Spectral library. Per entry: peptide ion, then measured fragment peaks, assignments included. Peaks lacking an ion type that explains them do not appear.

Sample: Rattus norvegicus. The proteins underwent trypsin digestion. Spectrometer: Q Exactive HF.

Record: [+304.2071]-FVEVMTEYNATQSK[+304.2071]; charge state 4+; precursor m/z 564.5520
120.0808	10	F immonium
136.0757	38	Y immonium
305.2145	18	cleaved tag
349.1509	7	int YNA
394.1610	4	int TEY
424.2881	11	a1
451.3199	60	y1
452.2829	64	b1
520.3413	5	y2-H2O
523.3566	7	a2
538.3520	100	y2
551.3515	59	b2
648.4011	10	y3-H2O
649.3832	21	y3-NH3
652.3990	16	a3
666.4111	38	y3
680.3939	65	b3
751.4697	3	a4
767.4590	9	y4
779.4623	28	b4
838.4987	9	y5
Confidence: 99%

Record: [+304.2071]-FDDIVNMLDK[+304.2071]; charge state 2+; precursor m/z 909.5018
120.0808	18	F immonium
305.2145	19	cleaved tag
424.2880	5	a1
451.3199	48	y1
452.2831	12	b1
566.3464	20	y2
567.3101	19	b2
679.4307	18	y3
682.3370	65	b3
767.4291	6	a4
795.4207	37	b4
866.4979	4	a5
894.4894	34	b5
900.4964	5	parent-H2O^2+
907.4892	3	y5-NH3
924.5145	27	y5
980.5430	5	a6
1008.5314	34	b6
1023.5831	18	y6
1111.5782	4	a7
1136.6677	12	y7
1139.5728	23	b7
1251.6956	8	y8
1252.6578	13	b8
1366.7186	5	y9
1367.6840	24	b9
1817.9929	100	parent
Confidence: 99%

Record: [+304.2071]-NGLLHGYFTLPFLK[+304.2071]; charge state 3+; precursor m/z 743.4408
110.0712	67	H immonium
120.0807	33	F immonium
136.0757	14	Y immonium
183.1491	4	int LP-CO
195.0877	6	int HG
211.1442	3	int LP
217.1335	8	int PF-CO
245.1285	8	int PF
305.2143	14	cleaved tag
358.1509	4	int HGY
404.7662	3	y4^2+
451.3199	53	y1
476.2791	6	b2
561.3690	6	a3
564.4041	24	y2
589.3633	29	b3
674.4521	6	a4
701.8938	3	b10-H2O^2+
702.4471	65	b4
710.8989	3	b10^2+
711.4725	14	y3
808.5251	100	y4
811.5118	8	a5
839.5059	38	b5
896.5273	87	b6
921.6100	9	y5
1022.6536	4	y6
1031.5962	35	a7
1059.5909	49	b7
1178.6615	18	a8
1206.6582	23	b8
1289.6980	84	b9-H2O
1307.7104	5	b9
Confidence: 99%